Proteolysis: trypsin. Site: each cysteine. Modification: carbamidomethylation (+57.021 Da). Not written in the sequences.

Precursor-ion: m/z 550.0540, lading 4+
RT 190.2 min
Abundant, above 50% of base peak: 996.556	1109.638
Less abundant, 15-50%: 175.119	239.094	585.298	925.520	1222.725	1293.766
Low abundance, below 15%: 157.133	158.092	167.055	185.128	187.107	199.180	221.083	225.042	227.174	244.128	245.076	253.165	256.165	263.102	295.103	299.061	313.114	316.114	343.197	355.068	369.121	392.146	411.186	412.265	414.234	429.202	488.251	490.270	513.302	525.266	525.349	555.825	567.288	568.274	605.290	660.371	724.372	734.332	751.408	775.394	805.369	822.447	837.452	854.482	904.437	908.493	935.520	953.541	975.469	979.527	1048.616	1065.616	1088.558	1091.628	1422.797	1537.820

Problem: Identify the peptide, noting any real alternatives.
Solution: GLKDVFDEAILAALRPPTDR
Posterior probability: 99%

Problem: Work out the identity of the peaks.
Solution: {"AI-28 internal": 157.13, "y_1-17": 158.09, "y_1": 175.12, "AI internal": 185.13, "IL-28 internal": 199.18, "IL internal": 227.17, "KD internal": 244.13, "DE internal": 245.08, "LAA internal": 256.17, "FD internal": 263.10, "DEA internal": 316.11, "KDV internal": 343.20, "FDE internal": 392.15, "PPTD internal": 411.19, "AALR internal": 412.27, "b_4": 414.23, "y_4": 488.25, "y_9-17^2": 490.27, "b_5": 513.30, "y_5-18": 567.29, "y_5-17": 568.27, "y_5": 585.30, "b_6": 660.37, "y_6-17": 724.37, "b_7": 775.39, "y_7-17": 837.45, "y_7": 854.48, "b_8": 904.44, "y_8-17": 908.49, "y_8": 925.52, "b_9": 975.47, "y_9-17": 979.53, "y_9": 996.56, "b_10": 1088.56, "y_10-18": 1091.63, "y_10": 1109.64, "y_11": 1222.73, "y_12": 1293.77, "y_13": 1422.80, "y_14": 1537.82}